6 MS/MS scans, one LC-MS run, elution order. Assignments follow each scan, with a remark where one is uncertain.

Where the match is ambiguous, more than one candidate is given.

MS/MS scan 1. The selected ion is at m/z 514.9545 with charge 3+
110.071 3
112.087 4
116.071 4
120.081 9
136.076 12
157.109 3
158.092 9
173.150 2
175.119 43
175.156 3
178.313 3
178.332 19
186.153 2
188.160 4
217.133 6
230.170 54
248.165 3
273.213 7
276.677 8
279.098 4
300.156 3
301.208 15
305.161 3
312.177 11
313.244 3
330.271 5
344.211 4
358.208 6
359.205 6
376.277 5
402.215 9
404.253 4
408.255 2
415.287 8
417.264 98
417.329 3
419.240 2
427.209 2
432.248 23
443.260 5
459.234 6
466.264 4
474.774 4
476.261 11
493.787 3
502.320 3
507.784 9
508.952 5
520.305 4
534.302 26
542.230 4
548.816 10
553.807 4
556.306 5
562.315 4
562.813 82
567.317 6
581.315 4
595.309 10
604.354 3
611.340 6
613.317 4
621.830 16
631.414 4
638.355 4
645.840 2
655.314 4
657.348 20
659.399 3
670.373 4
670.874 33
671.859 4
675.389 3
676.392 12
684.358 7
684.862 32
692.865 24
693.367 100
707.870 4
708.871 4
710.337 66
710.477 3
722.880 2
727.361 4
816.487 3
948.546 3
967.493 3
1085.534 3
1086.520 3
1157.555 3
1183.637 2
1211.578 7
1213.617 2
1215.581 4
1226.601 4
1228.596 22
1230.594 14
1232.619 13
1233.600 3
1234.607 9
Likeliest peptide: [+229.1629]-AMYDK[+229.1629]GPFR 99%
PTMs: a TMT 6/10/11-plex tag on the N-terminus and a TMT 6/10/11-plex tag on K5
Theoretical neutral mass: 1541.8430 Da
Bond coverage: 8 of 8
Protein match: NAD(P)H dehydrogenase [quinone] 1 (NQO1, P15559)
Termini: one end was not made by the enzyme
Order taken from the database: none
Assignments: 112.087 is imm R-NH3, 120.081 is imm F, 136.076 is imm Y, 157.109 is y1-H2O, 158.092 is y1-NH3, 175.119 is y1, 230.170 is tag ion, 273.213 is a1, 279.098 is int. YD, 301.208 is b1, 305.161 is y2-NH3, 402.215 is y3-NH3, 404.253 is a2, 415.287 is int. K[+229.1629]G, 417.264 is y5^2+, 419.240 is y3, 432.248 is b2, 459.234 is y4-NH3, 466.264 is y6-NH3^2+, 474.774 is y6^2+, 476.261 is y4, 508.952 is parent-H2O^3+, 534.302 is b5^2+, 553.807 is b6-H2O^2+, 556.306 is y7^2+, 562.813 is b6^2+, 567.317 is a3, 595.309 is b3, 611.340 is b7^2+, 613.317 is y8-NH3^2+, 621.830 is y8^2+, 710.337 is b4, 816.487 is y5-NH3, 948.546 is y6

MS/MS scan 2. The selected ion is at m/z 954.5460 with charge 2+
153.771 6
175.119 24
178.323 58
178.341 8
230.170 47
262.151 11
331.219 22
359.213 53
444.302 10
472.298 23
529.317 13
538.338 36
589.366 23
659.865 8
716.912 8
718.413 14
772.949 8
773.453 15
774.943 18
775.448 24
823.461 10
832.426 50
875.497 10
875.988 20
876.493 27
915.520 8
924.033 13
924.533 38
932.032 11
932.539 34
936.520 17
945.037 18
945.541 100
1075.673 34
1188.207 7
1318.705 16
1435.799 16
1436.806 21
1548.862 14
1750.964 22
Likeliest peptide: [+229.1629]-EIGTSDK[+229.1629]EILTSR selected as M+1 99%
PTMs: a TMT 6/10/11-plex tag on the N-terminus and a TMT 6/10/11-plex tag on K7
Theoretical neutral mass: 1906.0777 Da
Bond coverage: 9 of 12
Protein match: Polyribonucleotide nucleotidyltransferase 1, mitochondrial (PNPT1, Q8TCS8)
Order taken from the database: T4-D6
Assignments: 175.119 is y1, 230.170 is tag ion, 262.151 is y2, 331.219 is a1, 359.213 is b1, 444.302 is a2, 472.298 is b2, 529.317 is b3, 538.338 is y7^2+, 589.366 is y5, 659.865 is b8^2+, 718.413 is y6, 772.949 is b10^2+, 773.453 is b10^2+ M+1, 774.943 is y12^2+, 775.448 is y12^2+ M+1, 832.426 is b6, 945.037 is parent-H2O^2+, 945.541 is parent-NH3^2+, 1075.673 is y7, 1435.799 is y11, 1436.806 is y11 M+1, 1548.862 is y12

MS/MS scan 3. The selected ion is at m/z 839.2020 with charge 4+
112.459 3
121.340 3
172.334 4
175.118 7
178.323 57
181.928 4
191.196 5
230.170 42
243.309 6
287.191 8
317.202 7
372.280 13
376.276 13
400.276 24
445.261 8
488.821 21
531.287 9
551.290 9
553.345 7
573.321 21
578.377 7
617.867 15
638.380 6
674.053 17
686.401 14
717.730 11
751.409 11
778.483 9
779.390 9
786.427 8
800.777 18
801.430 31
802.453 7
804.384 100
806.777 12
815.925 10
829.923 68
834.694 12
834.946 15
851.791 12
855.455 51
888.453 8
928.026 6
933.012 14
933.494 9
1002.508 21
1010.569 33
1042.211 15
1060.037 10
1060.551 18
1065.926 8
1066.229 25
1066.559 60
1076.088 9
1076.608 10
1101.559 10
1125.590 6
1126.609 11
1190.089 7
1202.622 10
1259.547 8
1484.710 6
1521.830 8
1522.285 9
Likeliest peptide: [+229.1629]-SQQLDSNVTMPK[+229.1629]SEDEEGWK[+229.1629]K[+229.1629] selected as M+1 99%
PTMs: a TMT 6/10/11-plex tag on the N-terminus, a TMT 6/10/11-plex tag on K12, a TMT 6/10/11-plex tag on K20 and a TMT 6/10/11-plex tag on K21
Theoretical neutral mass: 3351.7792 Da
Bond coverage: 14 of 20
Protein match: Gem-associated protein 2 (GEMIN2, O14893)
Order taken from the database: P11-D15, G18-K20
Assignments: 230.170 is tag ion, 317.202 is b1, 376.276 is y1, 445.261 is b2, 488.821 is y4^2+, 553.345 is y5^2+, 573.321 is b3, 617.867 is y6^2+, 674.053 is y11^3+, 686.401 is b4, 717.730 is y12^3+, 751.409 is y13^3+, 801.430 is b5, 834.694 is parent-NH3^4+, 834.946 is parent-NH3^4+ M+1, 888.453 is b6, 1002.508 is b7, 1010.569 is y11^2+, 1060.037 is b15^2+, 1076.088 is y12^2+, 1101.559 is b8, 1126.609 is y13^2+, 1202.622 is b9

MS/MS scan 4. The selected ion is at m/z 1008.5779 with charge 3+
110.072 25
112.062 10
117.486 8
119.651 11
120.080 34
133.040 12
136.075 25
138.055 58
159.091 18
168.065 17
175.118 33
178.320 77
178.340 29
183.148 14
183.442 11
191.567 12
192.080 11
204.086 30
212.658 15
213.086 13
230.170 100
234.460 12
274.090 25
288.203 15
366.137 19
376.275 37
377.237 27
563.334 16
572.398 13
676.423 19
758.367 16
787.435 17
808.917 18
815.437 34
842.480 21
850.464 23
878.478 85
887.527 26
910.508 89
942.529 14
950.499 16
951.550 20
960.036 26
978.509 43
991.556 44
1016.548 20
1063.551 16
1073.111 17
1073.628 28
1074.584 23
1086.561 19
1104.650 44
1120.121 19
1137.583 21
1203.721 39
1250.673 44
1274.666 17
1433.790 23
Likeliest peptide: [+229.1629]-FVSISDLLVPK[+229.1629]DLGTESQIFISR selected as M+1 99%
PTMs: a TMT 6/10/11-plex tag on the N-terminus and a TMT 6/10/11-plex tag on K11
Theoretical neutral mass: 3021.7156 Da
Bond coverage: 11 of 22
Protein match: Rab GDP dissociation inhibitor beta (GDI2, P50395)
Order taken from the database: V2-S3, S5-D6, P10-D12, G14-E16, S17-S22
Assignments: 120.080 is imm F, 175.118 is y1, 230.170 is tag ion, 377.237 is b1, 563.334 is b3, 676.423 is b4, 850.464 is y7, 878.478 is b6, 910.508 is y14^2+, 960.036 is y15^2+, 991.556 is b7, 1063.551 is y9-NH3, 1073.111 is y17^2+, 1104.650 is b8, 1137.583 is y10, 1203.721 is b9, 1250.673 is y11

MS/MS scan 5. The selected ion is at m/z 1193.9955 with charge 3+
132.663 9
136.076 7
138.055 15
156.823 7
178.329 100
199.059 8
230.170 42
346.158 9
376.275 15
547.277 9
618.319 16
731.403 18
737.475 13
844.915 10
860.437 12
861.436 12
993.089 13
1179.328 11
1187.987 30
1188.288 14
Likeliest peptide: [+229.1629]-MGEAIETTQQLYPSLLERNPNLLFTLK[+229.1629] selected as M+2 50%; or [+229.1629]-MGEAIETTQQLYPSLLERN[+0.9840]PNLLFTLK[+229.1629] selected as M+1 5%; or [+229.1629]-MGEAIETTQQLYPSLLERNPN[+0.9840]LLFTLK[+229.1629] selected as M+1 5%
Either deamidation, or the instrument picked a heavier isotope.
Assignments under the best match: 136.076 is imm Y, 230.170 is tag ion, 376.275 is y1, 547.277 is b3, 618.319 is b4, 731.403 is b5, 737.475 is y4, 860.437 is b6, 861.436 is b6 M+1

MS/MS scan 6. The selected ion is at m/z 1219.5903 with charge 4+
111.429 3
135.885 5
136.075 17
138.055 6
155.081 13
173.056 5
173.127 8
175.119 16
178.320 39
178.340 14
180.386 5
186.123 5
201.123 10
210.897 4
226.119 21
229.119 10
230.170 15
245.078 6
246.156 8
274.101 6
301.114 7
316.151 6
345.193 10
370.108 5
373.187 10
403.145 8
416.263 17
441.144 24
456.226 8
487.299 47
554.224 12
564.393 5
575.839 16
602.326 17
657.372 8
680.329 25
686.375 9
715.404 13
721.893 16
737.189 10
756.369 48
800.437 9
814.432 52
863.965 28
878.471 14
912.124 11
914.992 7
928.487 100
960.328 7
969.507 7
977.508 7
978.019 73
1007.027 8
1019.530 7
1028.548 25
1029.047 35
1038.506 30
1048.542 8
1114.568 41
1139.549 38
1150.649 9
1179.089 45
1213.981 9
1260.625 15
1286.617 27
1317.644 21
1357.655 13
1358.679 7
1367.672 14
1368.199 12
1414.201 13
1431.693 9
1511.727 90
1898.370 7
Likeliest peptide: [+229.1629]-FGMDK[+229.1629]IYEGQVEVTGDEYNVESIDGQPGAFTC[+57.0215]YLDAGLAR selected as M+2 98%
PTMs: a TMT 6/10/11-plex tag on the N-terminus, a TMT 6/10/11-plex tag on K5 and carbamidomethylation on C32
Theoretical neutral mass: 4872.3304 Da
Bond coverage: 26 of 39
Protein match: Large ribosomal subunit protein uL18 (RPL5, P46777)
Order taken from the database: F1-D4, K5-I6, G9-Q10, G15-D16, V20-E21, S22-Q26, P27-G28, G37-L38
Assignments: 136.075 is imm Y, 155.081 is int. PG, 173.056 is int. GD, 173.127 is int. VT-CO, 175.119 is y1, 201.123 is int. VT, 226.119 is int. QP, 229.119 is int. VE, 230.170 is tag ion, 245.078 is int. DE, 246.156 is y2, 274.101 is int. TGD, 301.114 is int. DGQ, 316.151 is int. VES, 373.187 is int. PGAF, 403.145 is int. TGDE, 416.263 is y4, 487.299 is y5, 575.839 is b6^2+, 602.326 is y6, 657.372 is b7^2+, 680.329 is b4, 715.404 is y7, 721.893 is b8^2+, 756.369 is y14^2+, 814.432 is b10^2+, 863.965 is b11^2+, 878.471 is y8, 928.487 is b12^2+, 969.507 is b13-NH3^2+, 978.019 is b13^2+, 1019.530 is b14-H2O^2+, 1028.548 is b14^2+, 1029.047 is b14^2+ M+1, 1038.506 is y9, 1048.542 is b15-NH3^2+, 1114.568 is b16^2+, 1139.549 is y10, 1179.089 is b17^2+, 1260.625 is b18^2+, 1286.617 is y11, 1317.644 is b19^2+, 1357.655 is y12, 1358.679 is b20-NH3^2+, 1431.693 is b21^2+, 1511.727 is y14

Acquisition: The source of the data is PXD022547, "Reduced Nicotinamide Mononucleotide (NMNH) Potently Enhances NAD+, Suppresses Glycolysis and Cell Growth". Organism: Homo sapiens. Conditions of this sample: material: cultured cells. Protease for the digest: trypsin. Instrument used: Orbitrap Fusion Lumos. Fragmentation used: HCD.